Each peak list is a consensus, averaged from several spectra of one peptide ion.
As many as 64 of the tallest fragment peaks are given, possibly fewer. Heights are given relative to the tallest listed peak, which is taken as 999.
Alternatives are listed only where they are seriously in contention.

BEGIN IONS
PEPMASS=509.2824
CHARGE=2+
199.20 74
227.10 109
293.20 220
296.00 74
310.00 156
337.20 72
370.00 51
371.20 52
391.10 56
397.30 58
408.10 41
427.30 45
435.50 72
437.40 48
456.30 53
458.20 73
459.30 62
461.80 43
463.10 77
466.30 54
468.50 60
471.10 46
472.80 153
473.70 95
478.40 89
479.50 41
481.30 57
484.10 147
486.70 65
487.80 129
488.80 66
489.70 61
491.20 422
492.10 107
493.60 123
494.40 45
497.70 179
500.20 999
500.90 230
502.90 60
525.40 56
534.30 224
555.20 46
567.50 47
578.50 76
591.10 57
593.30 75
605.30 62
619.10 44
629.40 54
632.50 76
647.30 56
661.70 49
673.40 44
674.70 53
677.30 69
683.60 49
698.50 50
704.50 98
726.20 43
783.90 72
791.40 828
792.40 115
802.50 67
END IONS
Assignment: LLSGLANDSK
Confidence: secure, 99%
PTMs: none; Chemical formula: C43H76N12O16; Intensity explained: 41%; Cleavages seen: 5 of 9; Residues whose order the peaks leave open: N7-K10
Peak assignments: y4 at 463.10; y5 at 534.30; y6 at 647.30; y7 at 704.50; y8 at 791.40; b2 at 227.10; b4 at 371.20; b5 at 484.10; b6 at 555.20; b5-H2O at 466.30; a2 at 199.20; precursor-H2O(2+) at 500.20; y8 isotope at 792.40

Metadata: Sampled organism(s): Schizosaccharomyces pombe. Method used for fragmentation: CID. Low-resolution MS/MS; allow 0.5 m/z on fragment masses.